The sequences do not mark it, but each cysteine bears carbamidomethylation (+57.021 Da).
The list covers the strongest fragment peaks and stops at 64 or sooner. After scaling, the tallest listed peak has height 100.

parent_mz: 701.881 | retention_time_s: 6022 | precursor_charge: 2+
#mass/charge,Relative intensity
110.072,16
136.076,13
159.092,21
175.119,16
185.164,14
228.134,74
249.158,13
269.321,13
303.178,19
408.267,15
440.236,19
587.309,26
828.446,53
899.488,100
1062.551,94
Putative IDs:
#1 GGILYAQLFHAGR 99%
Modified residues: none | Formula: C65H99N19O16 | Monoisotopic mass: 1401.7517 Da | Intensity explained: 85% | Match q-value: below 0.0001 | From protein: NADH:flavin oxidoreductase/NADH oxidase N-terminal domain-containing protein (CHLRE_17g727300v5, A8J6R7) | Residues: 100-112 | Observed mass: 1401.747 Da
Fragment annotation: 110.07 = immonium H, 136.08 = immonium Y, 175.12 = y1+, 228.13 = b3+, 303.18 = y3+, 440.24 = y4+, 587.31 = y5+, 828.45 = y7+, 899.49 = y8+, 1062.55 = y9+

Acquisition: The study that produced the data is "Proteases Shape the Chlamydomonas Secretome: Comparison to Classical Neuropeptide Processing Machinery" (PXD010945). Sample source (organism): Chlamydomonas reinhardtii. Soluble secretome of mating Chlamydomonas reinhardtii gametes (plus and minus mixed) was analysed to find proteases and cleaved extracellular matrix proteins such as pherophorins. Proteins were fractionated by SDS-PAGE gel slices and identified by LC-MS/MS. Runs are replicate secretome preparations without a comparison between conditions. Recorded for this sample: material: soluble secretome of mating gametes; extract: SDS-PAGE gel slice, tryptic digest. Proteins were proteolysed with trypsin. The instrument was Orbitrap Fusion.